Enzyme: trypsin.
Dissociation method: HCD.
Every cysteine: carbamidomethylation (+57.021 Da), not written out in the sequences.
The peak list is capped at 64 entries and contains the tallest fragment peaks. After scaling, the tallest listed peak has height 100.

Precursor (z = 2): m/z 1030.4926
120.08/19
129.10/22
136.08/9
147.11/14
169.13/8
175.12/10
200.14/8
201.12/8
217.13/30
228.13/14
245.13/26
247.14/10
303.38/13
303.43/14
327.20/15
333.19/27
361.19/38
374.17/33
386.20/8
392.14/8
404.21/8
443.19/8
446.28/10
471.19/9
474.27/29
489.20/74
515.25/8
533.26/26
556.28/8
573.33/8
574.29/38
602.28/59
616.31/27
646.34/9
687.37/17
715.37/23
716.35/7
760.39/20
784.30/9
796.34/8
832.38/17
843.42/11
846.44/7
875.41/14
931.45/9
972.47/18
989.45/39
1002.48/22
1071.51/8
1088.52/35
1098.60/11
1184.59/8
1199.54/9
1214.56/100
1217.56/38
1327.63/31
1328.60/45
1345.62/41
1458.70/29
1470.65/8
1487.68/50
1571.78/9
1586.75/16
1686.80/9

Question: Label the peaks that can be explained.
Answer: 147.11 -> y1 | 404.21 -> y3 | 533.26 -> y4 | 646.34 -> y5 | 760.39 -> y6 | 875.41 -> y7 | 989.45 -> y8 | 1088.52 -> y9 | 1217.56 -> y10 | 1345.62 -> y11 | 1458.70 -> y12 | 1571.78 -> y13 | 1686.80 -> y14 | 245.13 -> b2 | 374.17 -> b3 | 489.20 -> b4 | 602.28 -> b5 | 715.37 -> b6 | 843.42 -> b7 | 972.47 -> b8 | 129.10 -> y1-H2O | 386.20 -> y3-H2O | 515.25 -> y4-H2O | 1199.54 -> y10-H2O | 1328.60 -> y11-NH3 | 471.19 -> b4-H2O | 217.13 -> a2 | 574.29 -> a5 | 687.37 -> a6 | 200.14 -> int NI-CO | 228.13 -> int NI | 392.14 -> int FED | 120.08 -> imm. F

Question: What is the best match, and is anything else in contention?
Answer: {"PFEDLIQEVNDNIEQEK": 0.99}

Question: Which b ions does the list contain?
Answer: b2, b3, b4, b5, b6, b7 and b8.